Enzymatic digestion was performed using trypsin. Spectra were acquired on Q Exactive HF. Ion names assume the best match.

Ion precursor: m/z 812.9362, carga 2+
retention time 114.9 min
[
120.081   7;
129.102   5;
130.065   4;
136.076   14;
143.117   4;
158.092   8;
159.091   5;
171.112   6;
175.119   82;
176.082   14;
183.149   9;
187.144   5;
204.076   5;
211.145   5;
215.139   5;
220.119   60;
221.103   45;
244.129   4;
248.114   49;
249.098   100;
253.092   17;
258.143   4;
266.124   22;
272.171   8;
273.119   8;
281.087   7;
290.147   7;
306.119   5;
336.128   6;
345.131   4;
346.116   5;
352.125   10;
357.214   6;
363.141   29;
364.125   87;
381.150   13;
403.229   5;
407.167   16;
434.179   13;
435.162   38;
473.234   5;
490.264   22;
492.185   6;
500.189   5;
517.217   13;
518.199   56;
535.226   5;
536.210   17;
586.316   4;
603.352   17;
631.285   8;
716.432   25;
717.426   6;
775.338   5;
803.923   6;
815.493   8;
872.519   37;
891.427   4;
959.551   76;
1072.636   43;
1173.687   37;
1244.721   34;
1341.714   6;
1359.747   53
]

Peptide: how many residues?
The peptide is 15 residues long.

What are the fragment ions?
{"y1 +R": 175.119, "y2 +D": 290.147, "y3 +L": 403.229, "y4 +S": 490.264, "y5 +L": 603.352, "y6 +L": 716.432, "y7 +V": 815.493, "y8 +G": 872.519, "y9 +S": 959.551, "y10 +L": 1072.636, "y11 +T": 1173.687, "y12 +A": 1244.721, "y13 +D": 1359.747, "b2 +QH": 266.124, "b3 +D": 381.150, "y1-NH3": 158.092, "y2-NH3": 273.119, "y4-NH3": 473.234, "y5-NH3": 586.316, "b2-H2O": 248.114, "b2-NH3": 249.098, "b3-H2O": 363.141, "b3-NH3": 364.125, "b4-H2O": 434.179, "b4-NH3": 435.162, "b5-H2O": 535.226, "b5-NH3": 536.210, "b9-H2O": 891.427, "precursor-H2O 2+": 803.923, "internal-TL-CO": 187.144, "internal-TL": 215.139, "internal-SGV": 244.129, "internal-HD": 253.092, "internal-LSG": 258.143, "internal-LSGV": 357.214}

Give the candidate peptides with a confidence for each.
* QHDATLSGVLLSLDR, probability 99%

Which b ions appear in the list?
b2 and b3.

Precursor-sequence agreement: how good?
The calculated m/z comes out at 812.9363, for an error of -0.1 ppm.

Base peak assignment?
m/z 249.098 represents b2-NH3, namely the first 2 residues (QH), charge 1+ after loss of ammonia.

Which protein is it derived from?
Orotate phosphoribosyltransferase (pyrE, B4F0W4, Proteus mirabilis), residues 142 to 156.